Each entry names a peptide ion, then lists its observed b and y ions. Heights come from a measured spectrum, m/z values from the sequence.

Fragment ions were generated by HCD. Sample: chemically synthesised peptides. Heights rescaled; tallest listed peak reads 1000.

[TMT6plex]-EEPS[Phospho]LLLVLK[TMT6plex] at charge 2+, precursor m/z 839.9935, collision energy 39
1) [359.213,570] = b1
2) [376.276,780] = y1
3) [488.255,1000] = b2
4) [489.360,600] = y2
5) [585.308,60] = b3
6) [588.428,390] = y3
7) [701.512,230] = y4
8) [814.596,140] = y5
9) [927.680,80] = y6
10) [978.475,30] = b6

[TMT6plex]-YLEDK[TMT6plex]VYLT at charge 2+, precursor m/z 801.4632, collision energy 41
1) [233.150,10] = y2
2) [393.234,580] = b1
3) [506.318,290] = b2
4) [554.326,460] = b5²⁺
5) [603.860,330] = b6²⁺
6) [635.360,290] = b3
7) [685.392,230] = b7²⁺
8) [741.934,50] = b8²⁺
9) [750.387,1000] = b4
10) [852.539,160] = y5
11) [967.566,50] = y6
12) [1096.609,40] = y7
13) [1107.645,30] = b5
14) [1209.693,50] = y8

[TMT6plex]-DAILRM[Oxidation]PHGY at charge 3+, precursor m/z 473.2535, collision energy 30
1) [182.081,529] = y1
2) [239.103,1000] = y2
3) [345.197,294] = b1
4) [376.162,118] = y3
5) [399.755,412] = b5²⁺
6) [416.234,353] = b2
7) [521.799,177] = b7²⁺
8) [529.318,353] = b3
9) [537.282,118] = y9²⁺
10) [590.329,882] = b8²⁺
11) [618.840,118] = b9²⁺

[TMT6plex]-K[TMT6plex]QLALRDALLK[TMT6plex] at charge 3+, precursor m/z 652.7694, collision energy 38
1) [294.218,34] = b1²⁺
2) [358.247,52] = b2²⁺
3) [376.276,466] = y1
4) [414.789,86] = b3²⁺
5) [450.308,155] = b4²⁺
6) [472.808,34] = y6²⁺
7) [489.360,207] = y2
8) [506.850,69] = b5²⁺
9) [584.900,190] = b6²⁺
10) [587.428,103] = b1
11) [602.444,121] = y3
12) [621.411,86] = y9²⁺
13) [642.414,517] = b7²⁺
14) [673.481,345] = y4
15) [677.932,34] = b8²⁺
16) [685.440,69] = y10²⁺
17) [715.487,52] = b2
18) [734.474,138] = b9²⁺
19) [788.508,190] = y5
20) [791.016,172] = b10²⁺
21) [828.571,52] = b3
22) [899.608,1000] = b4

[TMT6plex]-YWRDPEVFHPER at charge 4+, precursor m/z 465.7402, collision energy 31
1) [175.119,210] = y1
2) [201.111,250] = y3²⁺
3) [269.640,110] = y4²⁺
4) [304.162,80] = y2
5) [337.507,20] = y8³⁺
6) [343.174,20] = y5²⁺
7) [368.211,40] = b3²⁺
8) [392.709,20] = y6²⁺
9) [393.234,30] = b1
10) [401.214,1000] = y3
11) [425.724,320] = b4²⁺
12) [457.230,10] = y7²⁺
13) [474.250,30] = b5²⁺
14) [487.249,30] = b9³⁺
15) [505.756,90] = y8²⁺
16) [538.273,180] = y4
17) [538.772,500] = b6²⁺
18) [579.313,20] = b2
19) [588.306,510] = b7²⁺
20) [661.840,770] = b8²⁺
21) [685.342,80] = y5
22) [730.370,70] = b9²⁺
23) [734.360,10] = y11²⁺
24) [784.410,40] = y6
25) [850.441,20] = b4
26) [913.453,20] = y7
27) [1076.536,30] = b6
28) [1175.605,60] = b7
29) [1322.673,30] = b8

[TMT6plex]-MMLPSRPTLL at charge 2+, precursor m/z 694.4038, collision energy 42
1) [132.102,20] = y1
2) [245.186,100] = y2
3) [346.234,20] = y3
4) [361.211,670] = b1
5) [443.286,170] = y4
6) [473.264,180] = b6²⁺
7) [492.251,850] = b2
8) [572.314,50] = b8²⁺
9) [599.388,30] = y5
10) [605.335,1000] = b3
11) [628.856,30] = b9²⁺
12) [686.420,30] = y6
13) [702.388,20] = b4
14) [783.472,300] = y7
15) [789.420,110] = b5
16) [896.556,100] = y8
17) [1027.597,150] = y9

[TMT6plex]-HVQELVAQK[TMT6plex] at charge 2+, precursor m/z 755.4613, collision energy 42
1) [367.229,1000] = b1
2) [376.276,650] = y1
3) [466.298,450] = b2
4) [504.334,470] = y2
5) [575.371,630] = y3
6) [594.356,340] = b3
7) [674.440,230] = y4
8) [723.399,570] = b4
9) [787.524,190] = y5
10) [836.483,480] = b5
11) [916.567,150] = y6
12) [935.551,340] = b6
13) [1006.588,140] = b7
14) [1143.693,170] = y8

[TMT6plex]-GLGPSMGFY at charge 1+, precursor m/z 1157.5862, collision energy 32
1) [182.081,20] = y1
2) [287.192,530] = b1
3) [329.150,40] = y2
4) [386.171,20] = y3
5) [400.276,900] = b2
6) [457.297,990] = b3
7) [517.212,50] = y4
8) [554.350,100] = b4
9) [641.382,1000] = b5
10) [701.296,190] = y6
11) [758.318,150] = y7
12) [772.422,750] = b6
13) [829.444,840] = b7
14) [871.402,50] = y8
15) [976.512,620] = b8

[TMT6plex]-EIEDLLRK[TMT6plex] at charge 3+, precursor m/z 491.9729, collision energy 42
1) [323.234,30] = y3²⁺
2) [359.213,310] = b1
3) [376.276,520] = y1
4) [379.776,810] = y4²⁺
5) [437.290,130] = y5²⁺
6) [472.297,240] = b2
7) [501.811,30] = y6²⁺
8) [549.821,30] = b7²⁺
9) [558.353,120] = y7²⁺
10) [601.339,170] = b3
11) [716.366,1000] = b4
12) [829.450,150] = b5
13) [942.535,50] = b6

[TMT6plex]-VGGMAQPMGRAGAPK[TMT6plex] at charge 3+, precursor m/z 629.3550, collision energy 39
1) [237.168,100] = y2²⁺
2) [329.239,380] = b1
3) [376.276,260] = y1
4) [386.260,130] = b2
5) [414.766,30] = y6²⁺
6) [443.282,230] = b3
7) [473.328,1000] = y2
8) [544.366,90] = y3
9) [557.324,210] = y9²⁺
10) [574.322,460] = b4
11) [601.387,300] = y4
12) [607.820,190] = b10²⁺
13) [621.353,90] = y10²⁺
14) [645.359,450] = b5
15) [656.872,110] = y11²⁺
16) [671.850,40] = b12²⁺
17) [672.424,320] = y5
18) [707.368,60] = b13²⁺
19) [750.902,100] = y13²⁺
20) [755.895,30] = b14²⁺
21) [773.418,590] = b6
22) [779.413,480] = y14²⁺
23) [885.547,40] = y7
24) [1001.511,40] = b8
25) [1058.532,30] = b9
26) [1113.640,130] = y9
27) [1500.798,30] = y13